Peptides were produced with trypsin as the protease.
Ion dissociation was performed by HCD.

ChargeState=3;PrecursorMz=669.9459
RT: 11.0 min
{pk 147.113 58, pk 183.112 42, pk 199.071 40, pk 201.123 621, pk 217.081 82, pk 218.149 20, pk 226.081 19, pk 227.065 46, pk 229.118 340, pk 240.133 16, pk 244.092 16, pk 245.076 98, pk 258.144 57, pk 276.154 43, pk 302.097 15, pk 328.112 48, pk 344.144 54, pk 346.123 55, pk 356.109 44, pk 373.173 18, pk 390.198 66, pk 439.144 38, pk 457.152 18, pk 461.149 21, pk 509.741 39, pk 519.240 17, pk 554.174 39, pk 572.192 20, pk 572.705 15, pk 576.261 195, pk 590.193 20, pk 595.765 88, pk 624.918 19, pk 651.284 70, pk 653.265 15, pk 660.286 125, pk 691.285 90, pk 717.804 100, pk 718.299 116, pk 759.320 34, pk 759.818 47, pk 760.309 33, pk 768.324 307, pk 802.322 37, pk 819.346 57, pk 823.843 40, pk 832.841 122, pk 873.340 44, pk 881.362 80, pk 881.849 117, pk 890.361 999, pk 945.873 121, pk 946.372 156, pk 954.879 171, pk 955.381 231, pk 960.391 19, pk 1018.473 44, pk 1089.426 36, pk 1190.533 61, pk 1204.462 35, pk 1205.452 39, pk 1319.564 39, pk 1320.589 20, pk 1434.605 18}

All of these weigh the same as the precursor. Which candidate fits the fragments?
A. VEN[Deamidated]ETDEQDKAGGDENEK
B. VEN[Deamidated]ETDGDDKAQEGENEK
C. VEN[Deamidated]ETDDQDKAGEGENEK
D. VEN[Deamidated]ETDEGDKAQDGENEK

D - VEN[Deamidated]ETDEGDKAQDGENEK.

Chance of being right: 99%
Annotation:
147.113: y1
276.154: y2
390.198: y3
519.240: y4
576.261: y5
691.285: y6
819.346: y7
1018.473: y9
509.741: y9^2
1190.533: y11
595.765: y11^2
1319.564: y12
660.286: y12^2
1434.605: y13
717.804: y13^2
768.324: y14^2
832.841: y15^2
890.361: y16^2
954.879: y17^2
229.118: b2
344.144: b3
258.144: y2-H2O
373.173: y3-NH3
802.322: y7-NH3
651.284: y12-H2O^2
759.320: y14-H2O^2
759.818: y14-NH3^2
823.843: y15-H2O^2
881.362: y16-H2O^2
881.849: y16-NH3^2
945.873: y17-H2O^2
946.372: y17-NH3^2
201.123: a2
199.071: internal TD-H2O
217.081: internal TD
227.065: internal EN[Deamidated]-H2O
244.092: internal QD
245.076: internal EN[Deamidated]
302.097: internal DEG
328.112: internal N[Deamidated]ET-H2O
346.123: internal N[Deamidated]ET
461.149: internal N[Deamidated]ETD
718.299: y13^2 13C
955.381: y17^2 13C